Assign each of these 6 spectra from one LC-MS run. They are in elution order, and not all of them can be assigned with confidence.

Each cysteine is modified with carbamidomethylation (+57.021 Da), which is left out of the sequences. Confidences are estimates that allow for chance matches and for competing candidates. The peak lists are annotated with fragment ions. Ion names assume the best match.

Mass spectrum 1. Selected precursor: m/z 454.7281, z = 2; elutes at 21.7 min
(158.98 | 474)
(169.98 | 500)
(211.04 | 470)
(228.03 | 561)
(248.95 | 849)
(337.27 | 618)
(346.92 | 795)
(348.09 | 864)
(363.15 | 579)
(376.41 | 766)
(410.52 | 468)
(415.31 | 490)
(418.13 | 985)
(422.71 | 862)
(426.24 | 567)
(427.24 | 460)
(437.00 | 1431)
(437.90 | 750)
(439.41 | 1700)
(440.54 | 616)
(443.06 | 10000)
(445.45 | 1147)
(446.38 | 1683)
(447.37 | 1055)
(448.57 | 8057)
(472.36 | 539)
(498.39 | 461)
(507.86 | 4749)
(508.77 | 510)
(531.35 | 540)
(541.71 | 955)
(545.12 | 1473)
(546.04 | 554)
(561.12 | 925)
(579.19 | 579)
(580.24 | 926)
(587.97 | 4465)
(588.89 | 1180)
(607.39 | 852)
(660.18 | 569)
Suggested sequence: no peptide assigned

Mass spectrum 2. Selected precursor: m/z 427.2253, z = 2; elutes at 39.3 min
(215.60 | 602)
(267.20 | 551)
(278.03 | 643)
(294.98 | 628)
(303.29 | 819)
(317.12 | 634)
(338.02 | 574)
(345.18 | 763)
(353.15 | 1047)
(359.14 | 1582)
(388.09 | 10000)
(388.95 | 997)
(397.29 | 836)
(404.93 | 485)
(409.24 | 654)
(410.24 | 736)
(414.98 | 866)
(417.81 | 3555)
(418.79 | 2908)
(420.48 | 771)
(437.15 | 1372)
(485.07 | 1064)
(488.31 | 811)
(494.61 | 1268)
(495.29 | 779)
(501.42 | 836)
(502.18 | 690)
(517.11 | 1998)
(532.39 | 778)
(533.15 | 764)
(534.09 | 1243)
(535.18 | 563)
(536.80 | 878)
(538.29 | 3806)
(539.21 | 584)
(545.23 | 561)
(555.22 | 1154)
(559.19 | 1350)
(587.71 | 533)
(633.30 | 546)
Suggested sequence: unassigned

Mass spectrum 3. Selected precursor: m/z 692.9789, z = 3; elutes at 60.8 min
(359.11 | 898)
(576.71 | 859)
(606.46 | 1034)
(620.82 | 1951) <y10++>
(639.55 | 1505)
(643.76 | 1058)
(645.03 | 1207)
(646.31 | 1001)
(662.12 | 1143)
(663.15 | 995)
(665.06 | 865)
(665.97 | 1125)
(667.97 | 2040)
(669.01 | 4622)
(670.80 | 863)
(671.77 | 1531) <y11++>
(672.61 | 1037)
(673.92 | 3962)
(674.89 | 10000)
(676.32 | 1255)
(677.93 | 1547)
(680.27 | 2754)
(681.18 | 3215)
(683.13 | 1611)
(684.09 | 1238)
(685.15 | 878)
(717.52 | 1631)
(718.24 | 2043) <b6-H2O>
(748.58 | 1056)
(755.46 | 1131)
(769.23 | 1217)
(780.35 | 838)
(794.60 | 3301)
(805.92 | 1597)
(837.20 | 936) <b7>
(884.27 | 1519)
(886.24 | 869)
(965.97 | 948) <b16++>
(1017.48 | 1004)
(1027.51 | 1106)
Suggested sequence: TCLSNCTASQFRCKTDK
Confidence in the match: 0.40

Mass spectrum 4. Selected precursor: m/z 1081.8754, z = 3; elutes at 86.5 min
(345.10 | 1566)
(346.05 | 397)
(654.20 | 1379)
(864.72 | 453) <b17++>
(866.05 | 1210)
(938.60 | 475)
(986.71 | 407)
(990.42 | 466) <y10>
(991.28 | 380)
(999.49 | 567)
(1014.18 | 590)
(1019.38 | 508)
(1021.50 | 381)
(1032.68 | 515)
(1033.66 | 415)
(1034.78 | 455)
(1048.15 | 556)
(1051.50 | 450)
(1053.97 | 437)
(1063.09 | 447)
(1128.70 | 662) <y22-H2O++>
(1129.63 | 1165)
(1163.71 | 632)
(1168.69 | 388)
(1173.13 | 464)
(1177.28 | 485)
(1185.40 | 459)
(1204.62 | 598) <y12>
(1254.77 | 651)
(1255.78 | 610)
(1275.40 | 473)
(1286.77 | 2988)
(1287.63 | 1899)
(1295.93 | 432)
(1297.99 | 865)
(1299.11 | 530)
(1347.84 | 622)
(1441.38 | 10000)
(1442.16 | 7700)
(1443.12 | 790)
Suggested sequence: HLSNVSSTGSIDMVDSPQLATLADEVSASLAK
Confidence in the match: 0.60

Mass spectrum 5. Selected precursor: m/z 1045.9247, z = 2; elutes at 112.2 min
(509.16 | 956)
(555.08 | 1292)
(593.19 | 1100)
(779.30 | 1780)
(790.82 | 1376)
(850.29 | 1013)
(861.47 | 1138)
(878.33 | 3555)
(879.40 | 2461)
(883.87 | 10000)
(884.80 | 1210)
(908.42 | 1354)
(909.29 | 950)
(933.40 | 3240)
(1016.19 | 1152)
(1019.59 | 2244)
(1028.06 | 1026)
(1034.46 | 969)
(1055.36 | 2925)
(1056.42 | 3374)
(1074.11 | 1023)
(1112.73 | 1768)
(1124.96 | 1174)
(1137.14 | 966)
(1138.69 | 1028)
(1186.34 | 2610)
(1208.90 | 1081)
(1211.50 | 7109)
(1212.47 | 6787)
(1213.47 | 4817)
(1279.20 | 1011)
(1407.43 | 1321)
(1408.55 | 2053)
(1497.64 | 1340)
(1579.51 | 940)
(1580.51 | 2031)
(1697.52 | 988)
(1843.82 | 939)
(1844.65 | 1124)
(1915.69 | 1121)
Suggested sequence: none found

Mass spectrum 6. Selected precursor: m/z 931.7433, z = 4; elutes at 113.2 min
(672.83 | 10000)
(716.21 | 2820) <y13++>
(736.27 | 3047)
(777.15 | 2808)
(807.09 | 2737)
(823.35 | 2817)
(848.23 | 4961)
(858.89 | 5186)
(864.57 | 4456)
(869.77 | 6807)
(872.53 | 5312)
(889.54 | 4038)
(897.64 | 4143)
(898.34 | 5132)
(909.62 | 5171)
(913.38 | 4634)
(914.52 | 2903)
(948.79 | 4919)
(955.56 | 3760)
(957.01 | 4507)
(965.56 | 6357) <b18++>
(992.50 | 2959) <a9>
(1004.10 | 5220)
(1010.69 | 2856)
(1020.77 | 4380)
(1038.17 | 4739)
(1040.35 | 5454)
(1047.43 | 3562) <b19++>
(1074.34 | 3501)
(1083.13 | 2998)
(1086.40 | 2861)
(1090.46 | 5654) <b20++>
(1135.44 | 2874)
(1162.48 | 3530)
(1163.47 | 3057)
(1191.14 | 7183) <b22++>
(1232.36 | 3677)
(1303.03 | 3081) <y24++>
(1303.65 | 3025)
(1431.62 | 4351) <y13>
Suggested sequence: AHLNDLENIVPFLGIGLLYSLSGPDLSTALMHFR
Confidence in the match: 0.60

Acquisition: Enzyme: trypsin. Fragmentation type: CID. Expect fragment mass errors of up to 0.5 m/z.